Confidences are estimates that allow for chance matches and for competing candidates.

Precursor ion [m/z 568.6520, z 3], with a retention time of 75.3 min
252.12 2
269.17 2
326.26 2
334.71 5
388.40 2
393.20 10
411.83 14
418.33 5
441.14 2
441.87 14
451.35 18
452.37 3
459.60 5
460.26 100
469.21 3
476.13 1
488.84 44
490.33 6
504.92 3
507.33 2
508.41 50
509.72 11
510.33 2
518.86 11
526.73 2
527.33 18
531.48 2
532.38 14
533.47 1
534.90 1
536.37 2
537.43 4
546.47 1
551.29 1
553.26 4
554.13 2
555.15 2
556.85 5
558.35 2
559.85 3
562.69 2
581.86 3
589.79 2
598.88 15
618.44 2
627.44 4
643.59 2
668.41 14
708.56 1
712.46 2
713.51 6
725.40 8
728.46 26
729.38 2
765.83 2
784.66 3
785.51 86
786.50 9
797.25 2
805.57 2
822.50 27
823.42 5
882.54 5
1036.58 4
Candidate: (+304.21)-LFYGPPGC(+57.02)GK(+304.21)
Confidence in the match: near certain, 99%
Other contenders: none in contention
Modified residues: a TMTpro tag on the N-terminus, carbamidomethylation on C8 and a TMTpro tag on K10 | Precursor error: -1.2 ppm | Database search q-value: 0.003 | Measured neutral mass: 1702.934 Da | Order not shown by the fragments: F2-Y3
Ion assignments:
252.12 2 ?
269.17 2 ?
326.26 2 ?
334.71 5 y3++
388.40 2 ?
393.20 10 b4++
411.83 14 y5++
418.33 5 b1
441.14 2 ?
441.87 14 b5++
451.35 18 y1
452.37 3 y1 isotope
459.60 5 ?
460.26 100 y6++
469.21 3 ?
476.13 1 ?
488.84 44 y7++
490.33 6 ?
504.92 3 ?
507.33 2 ?
508.41 50 y2
509.72 11 b7-H2O++
510.33 2 ?
518.86 11 b7++
526.73 2 ?
527.33 18 ?
531.48 2 ?
532.38 14 ?
533.47 1 ?
534.90 1 ?
536.37 2 ?
537.43 4 a2
546.47 1 ?
551.29 1 ?
553.26 4 ?
554.13 2 ?
555.15 2 ?
556.85 5 ?
558.35 2 ?
559.85 3 ?
562.69 2 ?
581.86 3 ?
589.79 2 b8-H2O++
598.88 15 b8++
618.44 2 ?
627.44 4 b9++
643.59 2 ?
668.41 14 y3
708.56 1 ?
712.46 2 ?
713.51 6 ?
725.40 8 y4
728.46 26 b3
729.38 2 b3 isotope
765.83 2 ?
784.66 3 ?
785.51 86 b4
786.50 9 b4 isotope
797.25 2 ?
805.57 2 ?
822.50 27 y5
823.42 5 y5 isotope
882.54 5 b5
1036.58 4 b7

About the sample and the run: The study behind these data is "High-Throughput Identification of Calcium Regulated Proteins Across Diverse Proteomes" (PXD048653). Organism of origin: Homo sapiens. Conditions of this sample: strain: HEK293T; material: cell lysate, soluble fraction after heating; treatment: thermal gradient 42-62 °C (PISA); fraction: 3. Enzyme: trypsin. Instrument: Orbitrap Eclipse (fragmentation by CID). MS2 resolution: low (0.5 m/z tolerance).